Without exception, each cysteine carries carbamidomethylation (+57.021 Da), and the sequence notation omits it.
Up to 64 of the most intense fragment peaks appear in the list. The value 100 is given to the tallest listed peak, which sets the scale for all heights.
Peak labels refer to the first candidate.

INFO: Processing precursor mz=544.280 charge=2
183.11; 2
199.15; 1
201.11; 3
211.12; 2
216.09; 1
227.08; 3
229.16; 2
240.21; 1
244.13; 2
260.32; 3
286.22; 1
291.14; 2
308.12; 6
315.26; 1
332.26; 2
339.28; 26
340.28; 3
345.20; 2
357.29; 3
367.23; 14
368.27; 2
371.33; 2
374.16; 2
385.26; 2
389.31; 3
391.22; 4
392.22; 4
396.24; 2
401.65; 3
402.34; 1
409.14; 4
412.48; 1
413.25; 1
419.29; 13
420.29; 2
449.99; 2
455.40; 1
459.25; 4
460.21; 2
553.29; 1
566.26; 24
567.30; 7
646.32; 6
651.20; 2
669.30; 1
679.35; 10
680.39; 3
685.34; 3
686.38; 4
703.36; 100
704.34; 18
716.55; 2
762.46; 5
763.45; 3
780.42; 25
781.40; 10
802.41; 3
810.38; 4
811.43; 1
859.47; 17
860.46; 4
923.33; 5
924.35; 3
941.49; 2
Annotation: 260.32 -> y(2), 389.31 -> y(3), 646.32 -> y(5), 703.36 -> y(6), 802.41 -> y(7), 859.47 -> y(8), 371.33 -> y(3)-H2O, 685.34 -> y(6)-H2O, 686.38 -> y(6)-NH3, 211.12 -> b(2)-H2O, 367.23 -> b(4)-H2O, 810.38 -> b(8)-H2O, 923.33 -> b(9)-H2O, 201.11 -> a(2), 357.29 -> a(4), 368.27 -> b(4)-H2O iso1, 704.34 -> y(6) iso1, 860.46 -> y(8) iso1
First choice: EVGVGEQEIK [fairly high]
Modified residues: none | Theoretical neutral mass: 1086.5557 Da | Bond coverage: 6 of 9 | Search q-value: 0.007 | Protein: Polyketide cyclase (B9G79_01320, A0A1Z3N4I7) | Observed mass: 1086.545 Da | Stretches of unproven order: E1-V2, E6-Q7, I9-K10

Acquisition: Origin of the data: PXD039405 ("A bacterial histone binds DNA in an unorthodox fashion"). Conditions of this sample: organism: Bdellovibrio bacteriovorus; material: cells; extract: sucrose gradient top fraction (soluble cytosolic proteins); method: LTQ Orbitrap Velos, CID, 120 min stepped gradient. Enzymatic digestion was performed using trypsin. Method used for fragmentation: CID. Expect fragment mass errors of up to 0.5 m/z.